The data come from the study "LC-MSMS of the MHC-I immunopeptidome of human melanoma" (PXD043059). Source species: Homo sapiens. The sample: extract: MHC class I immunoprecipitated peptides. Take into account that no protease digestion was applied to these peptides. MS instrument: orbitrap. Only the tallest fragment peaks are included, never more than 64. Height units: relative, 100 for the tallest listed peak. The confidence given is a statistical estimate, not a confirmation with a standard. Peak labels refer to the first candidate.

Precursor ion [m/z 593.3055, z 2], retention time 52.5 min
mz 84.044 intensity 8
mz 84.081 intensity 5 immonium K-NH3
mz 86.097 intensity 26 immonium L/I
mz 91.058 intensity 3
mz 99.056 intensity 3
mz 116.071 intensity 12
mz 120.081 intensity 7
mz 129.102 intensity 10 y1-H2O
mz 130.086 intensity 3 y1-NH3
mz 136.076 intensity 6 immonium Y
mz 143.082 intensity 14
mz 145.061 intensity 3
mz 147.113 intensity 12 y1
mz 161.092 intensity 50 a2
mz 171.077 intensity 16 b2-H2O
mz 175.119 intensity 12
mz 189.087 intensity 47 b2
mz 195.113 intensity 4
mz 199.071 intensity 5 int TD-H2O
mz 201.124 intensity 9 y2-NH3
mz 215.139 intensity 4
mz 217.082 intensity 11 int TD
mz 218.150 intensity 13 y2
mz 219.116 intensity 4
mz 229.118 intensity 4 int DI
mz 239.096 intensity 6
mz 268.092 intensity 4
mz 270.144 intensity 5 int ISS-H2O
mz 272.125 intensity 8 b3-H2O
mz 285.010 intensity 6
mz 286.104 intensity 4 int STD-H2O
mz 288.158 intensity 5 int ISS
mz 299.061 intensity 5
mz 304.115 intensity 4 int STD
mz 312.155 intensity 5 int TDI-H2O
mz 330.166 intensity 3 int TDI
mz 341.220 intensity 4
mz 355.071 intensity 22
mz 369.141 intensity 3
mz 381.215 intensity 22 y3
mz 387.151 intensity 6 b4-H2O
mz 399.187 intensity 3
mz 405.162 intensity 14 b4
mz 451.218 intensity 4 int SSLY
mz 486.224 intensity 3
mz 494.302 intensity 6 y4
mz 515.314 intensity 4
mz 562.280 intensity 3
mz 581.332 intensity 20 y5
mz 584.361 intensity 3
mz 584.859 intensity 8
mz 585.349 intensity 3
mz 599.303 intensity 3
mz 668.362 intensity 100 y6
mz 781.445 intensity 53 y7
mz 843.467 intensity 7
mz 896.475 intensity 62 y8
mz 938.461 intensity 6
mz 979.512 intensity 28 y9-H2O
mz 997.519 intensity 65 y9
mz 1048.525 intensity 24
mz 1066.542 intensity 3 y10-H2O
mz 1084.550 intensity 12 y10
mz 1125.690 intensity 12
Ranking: {"TSTDISSLYAK": 0.99}
Chemical formula: C51H84N12O20
Calculated monoisotopic mass: 1184.5925 Da
Matched intensity: 76%
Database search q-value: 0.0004
Source protein: tRNA (guanine(27)-N(2))-dimethyltransferase (TRMT1L, Q7Z2T5)
Taxon: Homo sapiens
Order taken from the database: none